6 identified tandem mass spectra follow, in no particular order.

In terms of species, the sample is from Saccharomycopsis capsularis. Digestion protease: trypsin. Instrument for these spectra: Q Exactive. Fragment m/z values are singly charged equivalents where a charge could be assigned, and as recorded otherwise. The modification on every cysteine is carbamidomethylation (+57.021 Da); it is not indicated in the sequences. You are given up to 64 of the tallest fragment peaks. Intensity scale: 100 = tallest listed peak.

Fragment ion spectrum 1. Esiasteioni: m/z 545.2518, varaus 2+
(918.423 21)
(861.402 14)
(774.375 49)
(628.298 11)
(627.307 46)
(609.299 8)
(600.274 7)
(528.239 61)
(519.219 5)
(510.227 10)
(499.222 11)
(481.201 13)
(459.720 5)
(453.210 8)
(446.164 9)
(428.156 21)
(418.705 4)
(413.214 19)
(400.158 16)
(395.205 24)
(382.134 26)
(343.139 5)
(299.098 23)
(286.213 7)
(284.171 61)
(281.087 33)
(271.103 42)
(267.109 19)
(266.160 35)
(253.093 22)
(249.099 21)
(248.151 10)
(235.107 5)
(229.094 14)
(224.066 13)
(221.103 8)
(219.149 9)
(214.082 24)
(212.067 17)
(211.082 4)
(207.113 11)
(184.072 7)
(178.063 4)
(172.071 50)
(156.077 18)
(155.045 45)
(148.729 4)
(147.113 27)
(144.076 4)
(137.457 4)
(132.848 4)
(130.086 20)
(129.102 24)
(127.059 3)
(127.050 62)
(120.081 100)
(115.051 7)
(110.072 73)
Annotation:
y1 +K 147.113
y2 +H 284.171
y3 +E 413.214
y4 +D 528.239
y5 +V 627.307
y6 +F 774.375
y7 +S 861.402
y8 +G 918.423
y8++ 459.720
b2 +GN 172.071
b3 +G 229.094
y1-H2O 129.102
y1-NH3 130.086
y2-H2O 266.160
y3-H2O 395.205
y4-H2O 510.227
y5-H2O 609.299
b2-NH3 155.045
b3-H2O 211.082
b3-NH3 212.067
b4-NH3 299.098
b5-NH3 446.164
a2 144.076
int(SF-CO) 207.113
int(SF) 235.107
int(EH-H2O) 249.099
int(EH) 267.109
int(DEH) 382.134
int(VDEH) 481.201
H immonium 110.072
F immonium 120.081
Possible peptides:
1. GNGSFVDEHK - secure, 99%
Intensity explained: 70% | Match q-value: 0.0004 | Residues whose order the peaks leave open: G1-N2

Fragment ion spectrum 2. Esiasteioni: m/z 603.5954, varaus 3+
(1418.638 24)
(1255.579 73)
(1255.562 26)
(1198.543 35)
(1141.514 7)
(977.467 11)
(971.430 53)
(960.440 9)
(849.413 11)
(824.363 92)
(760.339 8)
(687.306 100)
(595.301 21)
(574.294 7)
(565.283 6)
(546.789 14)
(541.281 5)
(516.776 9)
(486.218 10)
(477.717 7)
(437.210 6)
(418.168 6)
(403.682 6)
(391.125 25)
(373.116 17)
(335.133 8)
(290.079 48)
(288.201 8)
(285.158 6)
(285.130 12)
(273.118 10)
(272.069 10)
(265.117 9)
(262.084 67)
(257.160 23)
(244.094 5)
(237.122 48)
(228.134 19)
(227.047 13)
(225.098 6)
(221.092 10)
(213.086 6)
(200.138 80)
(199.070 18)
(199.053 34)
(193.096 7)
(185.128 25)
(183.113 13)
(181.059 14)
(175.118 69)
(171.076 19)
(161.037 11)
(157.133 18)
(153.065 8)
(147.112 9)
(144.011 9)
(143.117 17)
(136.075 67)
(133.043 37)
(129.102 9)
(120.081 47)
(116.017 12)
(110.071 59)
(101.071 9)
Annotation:
y1 +R 175.118
y3 +FD 437.210
y5 +SY 687.306
y6 +H 824.363
y7 +F 971.430
y7++ 486.218
y10 +GGI 1198.543
y11 +G 1255.579
y12 +Y 1418.638
y13++ +T 760.339
b2 +CE 290.079
b3 +T 391.125
y2-NH3 273.118
y6-H2O++ 403.682
b2-H2O 272.069
b3-H2O 373.116
a1 133.043
a2 262.084
int(YG-CO) 193.096
int(YG) 221.092
int(HS) 225.098
int(GGI) 228.134
int(TY-CO) 237.122
int(TY) 265.117
int(FH) 285.130
int(YGGG) 335.133
H immonium 110.071
F immonium 120.081
Y immonium 136.075
Possible peptides:
1. CETYGGGIFHSYFDR - secure, 99%
Intensity explained: 66% | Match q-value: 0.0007 | Residues whose order the peaks leave open: C1-E2, G6-I8, S11-Y12, F13-D14

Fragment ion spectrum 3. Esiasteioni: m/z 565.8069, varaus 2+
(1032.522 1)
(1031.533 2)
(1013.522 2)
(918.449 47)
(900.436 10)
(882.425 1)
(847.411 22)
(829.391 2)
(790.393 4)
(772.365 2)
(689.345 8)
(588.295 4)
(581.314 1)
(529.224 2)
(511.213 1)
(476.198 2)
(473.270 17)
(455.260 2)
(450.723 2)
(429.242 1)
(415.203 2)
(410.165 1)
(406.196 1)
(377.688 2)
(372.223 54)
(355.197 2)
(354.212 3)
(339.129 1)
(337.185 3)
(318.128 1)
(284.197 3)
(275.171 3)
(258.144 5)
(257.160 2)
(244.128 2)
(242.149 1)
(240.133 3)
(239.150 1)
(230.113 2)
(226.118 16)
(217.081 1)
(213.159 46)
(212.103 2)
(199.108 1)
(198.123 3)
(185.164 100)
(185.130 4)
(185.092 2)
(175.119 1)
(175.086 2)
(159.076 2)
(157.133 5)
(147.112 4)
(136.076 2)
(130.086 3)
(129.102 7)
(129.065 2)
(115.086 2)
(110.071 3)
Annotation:
y1 +K 147.112
y2 +Q 275.171
y3 +P 372.223
y4 +T 473.270
y5 +D 588.295
y6 +T 689.345
y7 +T 790.393
y8 +G 847.411
y9 +A 918.449
y10 +L 1031.533
b2 +VL 213.159
b3 +A 284.197
y1-H2O 129.102
y1-NH3 130.086
y2-H2O 257.160
y2-NH3 258.144
y3-H2O 354.212
y3-NH3 355.197
y4-H2O 455.260
y8-H2O++ 415.203
y9-H2O 900.436
y9-H2O++ 450.723
y10-H2O 1013.522
a2 185.164
int(AG) 129.065
int(LA-CO) 157.133
int(GT) 159.076
int(LA) 185.130
int(PQ-CO) 198.123
int(TP) 199.108
int(AGT-H2O) 212.103
int(TD) 217.081
int(PQ) 226.118
int(AGT) 230.113
int(LAG) 242.149
int(TTD) 318.128
Possible peptides:
1. VLAGTTDTPQK - secure, 99%
Intensity explained: 91% | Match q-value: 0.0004 | Residues whose order the peaks leave open: none

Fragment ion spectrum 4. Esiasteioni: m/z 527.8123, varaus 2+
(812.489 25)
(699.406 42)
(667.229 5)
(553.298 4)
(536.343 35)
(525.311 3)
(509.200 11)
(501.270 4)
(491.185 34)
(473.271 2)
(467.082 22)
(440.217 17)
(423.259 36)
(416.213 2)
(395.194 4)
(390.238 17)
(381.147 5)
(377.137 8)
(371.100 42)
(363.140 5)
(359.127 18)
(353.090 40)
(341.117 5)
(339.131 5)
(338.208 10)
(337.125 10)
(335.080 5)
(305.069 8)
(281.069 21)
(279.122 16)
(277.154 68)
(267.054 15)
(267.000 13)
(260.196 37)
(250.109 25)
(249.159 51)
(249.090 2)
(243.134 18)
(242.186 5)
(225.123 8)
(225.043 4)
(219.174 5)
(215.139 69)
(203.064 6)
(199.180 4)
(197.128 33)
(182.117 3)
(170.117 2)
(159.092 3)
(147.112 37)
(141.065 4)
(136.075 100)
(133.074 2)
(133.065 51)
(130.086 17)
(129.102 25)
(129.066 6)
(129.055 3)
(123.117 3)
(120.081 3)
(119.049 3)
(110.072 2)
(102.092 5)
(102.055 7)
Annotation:
y1 +K 147.112
y2 +L 260.196
y3 +Y 423.259
y4 +L 536.343
y5 +Y 699.406
y6 +L 812.489
b2 +EL 243.134
y1-H2O 129.102
y1-NH3 130.086
y2-H2O 242.186
b2-H2O 225.123
b3-H2O 338.208
b4-H2O 501.270
a1 102.055
a2 215.139
int(LY-CO) 249.159
int(LY) 277.154
int(LLY) 390.238
int(YLY) 440.217
int(LYLY) 553.298
Y immonium 136.075
Possible peptides:
1. ELLYLYLK - secure, 99%
Intensity explained: 57% | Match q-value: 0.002 | Residues whose order the peaks leave open: E1-L2

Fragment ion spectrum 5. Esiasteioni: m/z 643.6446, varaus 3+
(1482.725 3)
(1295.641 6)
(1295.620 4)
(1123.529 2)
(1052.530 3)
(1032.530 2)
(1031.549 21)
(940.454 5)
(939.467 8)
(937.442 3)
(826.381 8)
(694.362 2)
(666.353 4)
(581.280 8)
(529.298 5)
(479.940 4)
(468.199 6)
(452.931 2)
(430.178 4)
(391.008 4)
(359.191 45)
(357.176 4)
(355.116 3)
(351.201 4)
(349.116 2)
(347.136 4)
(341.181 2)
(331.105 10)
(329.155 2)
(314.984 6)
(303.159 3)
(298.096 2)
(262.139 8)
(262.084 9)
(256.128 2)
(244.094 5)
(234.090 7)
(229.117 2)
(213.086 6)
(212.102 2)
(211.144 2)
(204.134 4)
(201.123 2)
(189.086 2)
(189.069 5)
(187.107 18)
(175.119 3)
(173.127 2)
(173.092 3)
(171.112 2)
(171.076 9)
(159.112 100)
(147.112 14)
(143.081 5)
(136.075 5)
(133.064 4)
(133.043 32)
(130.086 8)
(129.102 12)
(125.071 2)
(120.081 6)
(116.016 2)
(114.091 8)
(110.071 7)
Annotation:
y1 +K 147.112
y2 +D 262.139
y3 +P 359.191
y5 +GI 529.298
y6 +H 666.353
y7 +C 826.381
y8 +I 939.467
y11 +NEI 1295.641
b2 +SV 187.107
b3 +C 347.136
y1-H2O 129.102
y1-NH3 130.086
y3-H2O 341.181
b4-H2O 430.178
a2 159.112
int(TS-H2O) 171.076
int(GI) 171.112
int(TS) 189.086
int(IP) 211.144
int(PD) 213.086
int(CT-CO) 234.090
int(NE) 244.094
int(CT) 262.084
int(CH) 298.096
int(CTS-H2O) 331.105
int(CTS) 349.116
int(CHG) 355.116
int(NEI) 357.176
int(ICHG) 468.199
H immonium 110.071
C(cam) immonium 133.043
Possible peptides:
1. SVCTSVNEIICHGIPDK - secure, 99%
Intensity explained: 72% | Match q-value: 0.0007 | Residues whose order the peaks leave open: S1-V2, T4-V6, N7-I9, G13-I14

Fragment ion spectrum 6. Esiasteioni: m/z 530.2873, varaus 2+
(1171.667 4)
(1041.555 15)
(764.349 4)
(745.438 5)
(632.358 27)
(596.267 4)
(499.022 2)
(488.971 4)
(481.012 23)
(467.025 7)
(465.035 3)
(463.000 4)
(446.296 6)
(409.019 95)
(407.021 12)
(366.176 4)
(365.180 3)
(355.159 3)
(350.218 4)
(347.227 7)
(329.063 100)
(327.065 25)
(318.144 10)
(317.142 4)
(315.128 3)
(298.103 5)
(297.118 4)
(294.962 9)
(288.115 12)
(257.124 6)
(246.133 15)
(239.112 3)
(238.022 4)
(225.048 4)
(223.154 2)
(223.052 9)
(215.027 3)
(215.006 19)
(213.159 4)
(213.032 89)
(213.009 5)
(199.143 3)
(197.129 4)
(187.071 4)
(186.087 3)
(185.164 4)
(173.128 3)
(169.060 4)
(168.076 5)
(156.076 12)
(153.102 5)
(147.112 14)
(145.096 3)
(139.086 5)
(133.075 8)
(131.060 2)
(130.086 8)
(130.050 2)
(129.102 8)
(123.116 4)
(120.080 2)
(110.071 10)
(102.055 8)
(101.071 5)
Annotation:
y1 +K 147.112
y3 +SI 347.227
y4 +V 446.296
y6 +GE 632.358
y7 +I 745.438
b2 +QG 186.087
b3 +E 315.128
y1-H2O 129.102
y1-NH3 130.086
b2-H2O 168.076
b2-NH3 169.060
b3-H2O 297.118
b3-NH3 298.103
b6-H2O 596.267
a1 101.071
E immonium 102.055
Possible peptides:
1. QGEIGEVSIK - probable, 90%
Intensity explained: 17% | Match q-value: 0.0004 | Residues whose order the peaks leave open: Q1-G2, G5-E6, S8-I9